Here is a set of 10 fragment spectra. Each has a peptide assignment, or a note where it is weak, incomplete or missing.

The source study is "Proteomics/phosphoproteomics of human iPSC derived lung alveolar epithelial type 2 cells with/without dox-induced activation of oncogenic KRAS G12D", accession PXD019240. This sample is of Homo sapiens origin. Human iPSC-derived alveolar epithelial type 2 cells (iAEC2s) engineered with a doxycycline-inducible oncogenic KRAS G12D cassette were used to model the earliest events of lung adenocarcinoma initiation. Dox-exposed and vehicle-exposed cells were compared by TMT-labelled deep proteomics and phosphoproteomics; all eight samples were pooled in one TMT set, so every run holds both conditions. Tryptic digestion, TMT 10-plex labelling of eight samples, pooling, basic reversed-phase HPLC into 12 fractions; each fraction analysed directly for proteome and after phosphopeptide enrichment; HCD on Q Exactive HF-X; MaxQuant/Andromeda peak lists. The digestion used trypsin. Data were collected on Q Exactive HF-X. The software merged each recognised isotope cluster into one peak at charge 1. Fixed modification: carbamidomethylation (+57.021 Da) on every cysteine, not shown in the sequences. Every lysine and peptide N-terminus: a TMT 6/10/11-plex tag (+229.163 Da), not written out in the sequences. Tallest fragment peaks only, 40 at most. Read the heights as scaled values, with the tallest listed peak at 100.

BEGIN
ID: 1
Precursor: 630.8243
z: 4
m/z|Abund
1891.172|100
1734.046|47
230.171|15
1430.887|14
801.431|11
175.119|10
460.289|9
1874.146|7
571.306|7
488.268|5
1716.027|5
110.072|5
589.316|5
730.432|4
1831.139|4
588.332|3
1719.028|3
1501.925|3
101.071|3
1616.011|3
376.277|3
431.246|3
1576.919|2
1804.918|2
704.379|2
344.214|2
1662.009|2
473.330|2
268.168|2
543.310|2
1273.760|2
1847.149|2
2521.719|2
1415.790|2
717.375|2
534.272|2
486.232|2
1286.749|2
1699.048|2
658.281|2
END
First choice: NSGTQSDGEEKQPGLVMER
Probability: 0.99
Next best: none close
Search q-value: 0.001; Neutral mass: 2519.268 Da; Order taken from the database: S6-E9, K11-Q12, G14-L15, V16-E18
Fragment matches:
y1+	175.119
y4+	534.272
y6+	704.379
y7+	801.431
y9+	1286.749
y10+	1415.790
b1+	344.214
b2+	431.246
b3+	488.268
b4+	589.316
b5+	717.375
b4-H2O+	571.306
imm Q	101.071
tag ion	230.171

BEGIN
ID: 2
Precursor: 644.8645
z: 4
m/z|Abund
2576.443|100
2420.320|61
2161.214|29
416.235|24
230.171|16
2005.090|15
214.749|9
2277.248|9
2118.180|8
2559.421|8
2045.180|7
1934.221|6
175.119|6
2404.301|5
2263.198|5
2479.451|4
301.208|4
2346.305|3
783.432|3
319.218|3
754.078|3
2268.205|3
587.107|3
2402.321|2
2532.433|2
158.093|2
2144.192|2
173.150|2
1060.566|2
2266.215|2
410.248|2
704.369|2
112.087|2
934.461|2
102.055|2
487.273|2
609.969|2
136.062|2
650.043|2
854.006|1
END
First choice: ADAAANQGKKTESASVQGR
Probability: 0.90
Next best: none close
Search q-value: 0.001; Neutral mass: 2575.429 Da; Order taken from the database: N6-K10, T11-E12, S13-S15, V16-G18
Fragment matches:
y1+	175.119
y7+	704.369
y9+	934.461
y14+++	650.043
y17+	2161.214
b1+	301.208
b2+	416.235
b3+	487.273
b15+	2118.180
b18+	2402.321
y1-NH3+	158.093
y17-NH3+	2144.192
prec+	2576.443
imm E	102.055
imm R-NH3	112.087
tag ion	230.171

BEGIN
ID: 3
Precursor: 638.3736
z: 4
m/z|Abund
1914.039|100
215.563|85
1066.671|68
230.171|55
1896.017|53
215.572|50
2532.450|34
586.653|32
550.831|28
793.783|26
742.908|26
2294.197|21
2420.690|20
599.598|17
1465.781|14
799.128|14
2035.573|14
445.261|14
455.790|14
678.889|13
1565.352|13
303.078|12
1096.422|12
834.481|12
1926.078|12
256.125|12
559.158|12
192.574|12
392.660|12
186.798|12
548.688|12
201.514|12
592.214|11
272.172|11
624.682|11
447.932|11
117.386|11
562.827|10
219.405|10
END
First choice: KQQQEPTGEPSPKRPR
Probability: 0.60
Next best: another sequence or form 0.40
Neutral mass: 2549.465 Da
Fragment matches:
y2+	272.172
y7+	1066.671
b5++	550.831
b9++	742.908
tag ion	230.171

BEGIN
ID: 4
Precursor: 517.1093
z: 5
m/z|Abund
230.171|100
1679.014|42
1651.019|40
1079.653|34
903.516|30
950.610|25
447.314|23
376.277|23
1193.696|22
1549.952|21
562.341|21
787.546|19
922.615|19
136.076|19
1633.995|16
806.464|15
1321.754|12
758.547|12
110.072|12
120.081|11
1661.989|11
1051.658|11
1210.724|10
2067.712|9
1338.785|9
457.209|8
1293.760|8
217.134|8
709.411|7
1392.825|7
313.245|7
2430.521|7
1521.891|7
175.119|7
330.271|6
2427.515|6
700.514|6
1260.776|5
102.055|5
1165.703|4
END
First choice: LKSYENQKPPFDAK
Probability: 0.99
Next best: none close
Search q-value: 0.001; Neutral mass: 2580.510 Da; Order taken from the database: L1-K2
Fragment matches:
y1+	376.277
y2+	447.314
y3+	562.341
y4+	709.411
y5+	806.464
y6+	903.516
y7+	1260.776
b2+	700.514
b3+	787.546
b4+	950.610
b5+	1079.653
b6+	1193.696
b7+	1321.754
b8+	1679.014
b8-NH3+	1661.989
a4+	922.615
a5+	1051.658
a6+	1165.703
a7+	1293.760
a8+	1651.019
internal-PPFD	457.209
imm E	102.055
imm F	120.081
imm Y	136.076
tag ion	230.171

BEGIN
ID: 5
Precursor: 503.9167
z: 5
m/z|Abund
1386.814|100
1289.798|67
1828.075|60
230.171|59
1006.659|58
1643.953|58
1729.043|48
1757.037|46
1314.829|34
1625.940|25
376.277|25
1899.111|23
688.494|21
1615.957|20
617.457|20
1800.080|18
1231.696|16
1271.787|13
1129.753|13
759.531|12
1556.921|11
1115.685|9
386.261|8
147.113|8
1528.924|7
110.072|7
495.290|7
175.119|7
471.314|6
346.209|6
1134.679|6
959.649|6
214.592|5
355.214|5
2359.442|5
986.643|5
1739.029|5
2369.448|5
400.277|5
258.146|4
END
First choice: AVKDELLSEKPEIK
Probability: 0.60
Next best: another sequence or form 0.40
Neutral mass: 2514.547 Da
Fragment matches:
y1+	376.277
b2+	400.277
b8+	1314.829
tag ion	230.171

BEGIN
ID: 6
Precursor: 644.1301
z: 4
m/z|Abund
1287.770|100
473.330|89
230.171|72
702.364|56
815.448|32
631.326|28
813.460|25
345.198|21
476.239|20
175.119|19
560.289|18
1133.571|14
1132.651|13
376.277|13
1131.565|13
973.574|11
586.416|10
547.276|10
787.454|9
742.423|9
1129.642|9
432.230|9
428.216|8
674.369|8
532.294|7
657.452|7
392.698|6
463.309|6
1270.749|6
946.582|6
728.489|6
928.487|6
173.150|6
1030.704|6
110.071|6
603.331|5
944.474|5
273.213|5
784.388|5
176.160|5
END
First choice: KAEGEPQEESPLKSK
Probability: 0.90
Next best: none close
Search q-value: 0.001; Neutral mass: 2572.491 Da; Order taken from the database: K1-E5, P6-S10, P11-K13
Fragment matches:
y1+	376.277
y2+	463.309
y5+	1030.704
b5+	973.574
tag ion	230.171

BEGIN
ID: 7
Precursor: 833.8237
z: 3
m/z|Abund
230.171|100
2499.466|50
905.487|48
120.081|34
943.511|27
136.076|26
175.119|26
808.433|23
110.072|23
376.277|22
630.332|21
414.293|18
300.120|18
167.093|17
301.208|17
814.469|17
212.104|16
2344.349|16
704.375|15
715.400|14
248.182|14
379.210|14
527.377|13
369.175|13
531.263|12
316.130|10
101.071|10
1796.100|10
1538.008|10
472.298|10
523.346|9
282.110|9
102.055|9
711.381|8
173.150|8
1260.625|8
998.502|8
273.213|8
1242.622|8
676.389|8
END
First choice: ALLLELKGLQEEPVEGFR
Probability: 0.90
Next best: none close
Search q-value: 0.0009; Neutral mass: 2498.449 Da; Order taken from the database: L4-K7, G8-Q10, P13-E15, G16-F17
Fragment matches:
y1+	175.119
y3+	379.210
y6+	704.375
y11+	1260.625
b1+	301.208
b2+	414.293
b3+	527.377
b10+	1538.008
b12+	1796.100
y11-H2O+	1242.622
a1+	273.213
prec+	2499.466
imm Q	101.071
imm E	102.055
imm F	120.081
tag ion	230.171

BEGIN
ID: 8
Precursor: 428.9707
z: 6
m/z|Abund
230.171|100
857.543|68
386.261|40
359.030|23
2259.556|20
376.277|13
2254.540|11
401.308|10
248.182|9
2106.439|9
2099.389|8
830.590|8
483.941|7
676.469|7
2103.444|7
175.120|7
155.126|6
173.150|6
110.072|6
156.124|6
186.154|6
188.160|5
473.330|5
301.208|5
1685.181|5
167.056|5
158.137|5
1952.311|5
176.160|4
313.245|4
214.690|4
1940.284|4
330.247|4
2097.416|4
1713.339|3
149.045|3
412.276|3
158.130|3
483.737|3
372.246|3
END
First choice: AAKPKVVKPKK
Probability: 0.90
Next best: none close
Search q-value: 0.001; Neutral mass: 2567.781 Da; Order taken from the database: K3-K8, P9-K10
Fragment matches:
y1+	376.277
y3+	830.590
b1+	301.208
b2+	372.246
tag ion	230.171

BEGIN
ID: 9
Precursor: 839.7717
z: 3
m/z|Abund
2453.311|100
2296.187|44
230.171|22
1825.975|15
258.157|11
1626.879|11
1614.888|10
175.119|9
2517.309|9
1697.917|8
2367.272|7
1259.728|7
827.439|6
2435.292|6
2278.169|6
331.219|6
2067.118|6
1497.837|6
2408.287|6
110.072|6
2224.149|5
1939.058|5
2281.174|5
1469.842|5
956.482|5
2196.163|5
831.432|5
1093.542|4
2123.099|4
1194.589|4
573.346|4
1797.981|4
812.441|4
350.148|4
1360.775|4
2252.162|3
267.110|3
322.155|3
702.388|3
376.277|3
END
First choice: TLEEEAKTHEAQIQEM[Oxidation]R
Probability: 0.99
Next best: none close
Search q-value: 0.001; Neutral mass: 2516.293 Da; Order taken from the database: L2-E3, A6-K7
Fragment matches:
y1+	175.119
y2+	322.155
b1+	331.219
b3+	573.346
b4+	702.388
b5+	831.432
b7+	1259.728
b8+	1360.775
b9+	1497.837
b10+	1626.879
b11+	1697.917
b12+	1825.975
b13+	1939.058
b14+	2067.118
b15+	2196.163
y2-CH4SO+	258.157
y7-CH4SO+	827.439
y8-CH4SO+	956.482
y9-CH4SO+	1093.542
y10-CH4SO+	1194.589
y16-CH4SO+	2123.099
a9+	1469.842
a12+	1797.981
prec+	2517.309
imm H	110.072
tag ion	230.171

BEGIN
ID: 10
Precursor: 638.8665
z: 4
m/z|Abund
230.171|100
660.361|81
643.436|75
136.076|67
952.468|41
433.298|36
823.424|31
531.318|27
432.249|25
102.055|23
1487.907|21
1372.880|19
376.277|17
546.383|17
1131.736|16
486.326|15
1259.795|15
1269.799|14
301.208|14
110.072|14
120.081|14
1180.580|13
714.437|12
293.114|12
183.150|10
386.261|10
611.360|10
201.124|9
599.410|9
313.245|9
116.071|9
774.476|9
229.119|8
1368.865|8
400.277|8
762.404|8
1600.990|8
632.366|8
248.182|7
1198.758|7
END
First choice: AMVEYEIDLQKMPLGK
Probability: 0.99
Next best: none close
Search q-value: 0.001; Neutral mass: 2551.437 Da; Order taken from the database: none
Fragment matches:
y1+	376.277
y2+	433.298
y3+	546.383
y4+	643.436
y5+	774.476
y6+	1131.736
y7+	1259.795
y8+	1372.880
y9+	1487.907
y10+	1600.990
b1+	301.208
b2+	432.249
b3+	531.318
b4+	660.361
b5+	823.424
b6+	952.468
b8+	1180.580
a4+	632.366
internal-VE-CO	201.124
internal-VE	229.119
internal-EY	293.114
internal-QK	486.326
internal-LQK	599.410
internal-DLQK	714.437
imm E	102.055
imm Y	136.076
tag ion	230.171